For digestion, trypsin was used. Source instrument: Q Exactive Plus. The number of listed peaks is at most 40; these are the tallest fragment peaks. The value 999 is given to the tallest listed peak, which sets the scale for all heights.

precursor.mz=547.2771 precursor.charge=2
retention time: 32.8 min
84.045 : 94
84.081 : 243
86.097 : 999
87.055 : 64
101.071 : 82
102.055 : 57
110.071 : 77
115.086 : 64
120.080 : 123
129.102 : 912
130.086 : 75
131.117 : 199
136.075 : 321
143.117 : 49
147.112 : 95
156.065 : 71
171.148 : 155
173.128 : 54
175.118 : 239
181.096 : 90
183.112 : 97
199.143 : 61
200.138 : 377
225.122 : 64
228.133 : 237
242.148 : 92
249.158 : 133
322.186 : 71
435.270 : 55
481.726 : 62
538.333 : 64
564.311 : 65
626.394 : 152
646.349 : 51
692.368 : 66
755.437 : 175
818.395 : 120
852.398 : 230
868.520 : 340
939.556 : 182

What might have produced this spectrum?
LQC(cam)QEIFR, 99%

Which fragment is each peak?
175.118 (y_1+), 322.186 (y_2+), 435.270 (y_3+), 564.311 (y_4+), 692.368 (y_5+), 852.398 (y_6+), 242.148 (b_2+), 481.726 (y_7-H2O++), 225.122 (b_2-NH3+), 84.045 (imm(E-H2O)), 86.097 (imm(L/I)), 101.071 (imm(Q)), 102.055 (imm(E)), 120.080 (imm(F))

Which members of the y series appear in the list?
y1, y2, y3, y4, y5 and y6.

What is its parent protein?
Squalene synthase (PTTT1_LOCUS10173, A0A8J9SQZ5), residues 255 to 262.

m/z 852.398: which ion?
For m/z 852.398, the assignment is y_6+: the last 6 residues (CQEIFR), charge 1+.

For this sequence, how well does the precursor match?
By calculation the m/z is 547.2766, which means an error of +0.9 ppm.